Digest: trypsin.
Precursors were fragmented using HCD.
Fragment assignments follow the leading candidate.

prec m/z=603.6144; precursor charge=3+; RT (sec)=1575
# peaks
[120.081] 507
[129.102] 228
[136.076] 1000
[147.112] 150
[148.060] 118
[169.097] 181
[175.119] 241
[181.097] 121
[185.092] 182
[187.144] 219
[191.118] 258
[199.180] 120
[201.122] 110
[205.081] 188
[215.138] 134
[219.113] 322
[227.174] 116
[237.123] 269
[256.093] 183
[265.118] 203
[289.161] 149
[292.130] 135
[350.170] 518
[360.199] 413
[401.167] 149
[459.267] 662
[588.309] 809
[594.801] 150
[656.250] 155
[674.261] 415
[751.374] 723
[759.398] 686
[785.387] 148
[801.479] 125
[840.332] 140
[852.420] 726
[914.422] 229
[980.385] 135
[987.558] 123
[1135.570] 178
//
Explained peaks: y1 +R (175.12), y2 +N (289.16), y3 +A (360.20), y4 +V (459.27), y5 +E (588.31), y6 +Y (751.37), y7 +T (852.42), y10 +PSV (1135.57), b7 (674.26), b3-H2O (256.09), b7-H2O (656.25), b9-H2O (840.33), int(PS) (185.09), int(VT) (201.12), int(TY-CO) (237.12), int(TY) (265.12), int(PSSE) (401.17), immonium Y (136.08)
Assignment: ASN(deam)PSSEPSVTYEVANR (highly likely)
PTMs: deamidation on N3
Theoretical neutral mass: 1807.8224 Da
Precursor mass error: -0.6 ppm
Share of listed intensity explained: 58%
Backbone bonds with an ion: 8 of 16
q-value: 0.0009
Neutral mass: 1807.821 Da
Order not shown by the fragments: A1-E7, P8-V10